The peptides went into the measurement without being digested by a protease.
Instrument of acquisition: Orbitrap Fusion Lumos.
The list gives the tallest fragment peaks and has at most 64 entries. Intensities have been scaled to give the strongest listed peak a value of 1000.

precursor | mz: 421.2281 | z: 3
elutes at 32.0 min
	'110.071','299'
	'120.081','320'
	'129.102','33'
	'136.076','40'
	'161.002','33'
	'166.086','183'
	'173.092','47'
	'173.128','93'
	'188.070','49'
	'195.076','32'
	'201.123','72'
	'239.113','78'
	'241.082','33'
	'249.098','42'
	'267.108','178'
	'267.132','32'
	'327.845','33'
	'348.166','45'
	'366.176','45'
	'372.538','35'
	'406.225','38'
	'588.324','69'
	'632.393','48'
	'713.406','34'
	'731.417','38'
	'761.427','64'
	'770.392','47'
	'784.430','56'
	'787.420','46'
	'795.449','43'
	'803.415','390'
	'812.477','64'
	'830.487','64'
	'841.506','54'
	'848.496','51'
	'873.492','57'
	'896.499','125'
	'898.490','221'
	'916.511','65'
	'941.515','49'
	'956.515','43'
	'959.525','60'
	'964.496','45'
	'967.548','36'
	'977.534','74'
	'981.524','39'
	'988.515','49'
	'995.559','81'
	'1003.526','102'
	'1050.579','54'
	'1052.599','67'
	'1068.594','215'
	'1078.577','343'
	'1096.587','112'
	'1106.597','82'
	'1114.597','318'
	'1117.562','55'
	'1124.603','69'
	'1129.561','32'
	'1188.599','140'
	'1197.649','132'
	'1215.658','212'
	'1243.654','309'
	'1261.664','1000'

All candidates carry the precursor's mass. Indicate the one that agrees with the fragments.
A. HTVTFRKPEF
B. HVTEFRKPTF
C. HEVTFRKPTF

Candidate C. The number of matched b and y ions is 5 for A, 8 for B and 10 for C.

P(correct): 0.99
Identified fragments:
110.071	Imm-H
120.081	Imm-F
166.086	y1
239.113	a2
249.098	b2-H2O
267.108	b2
267.132	y2
348.166	b3-H2O
366.176	b3
770.392	b6
795.449	y6
896.499	y7
898.490	b7
977.534	b8-H2O
1068.594	a9
1078.577	b9-H2O
1096.587	b9
1106.597	y9-H2O
1124.603	y9
1261.664	precursor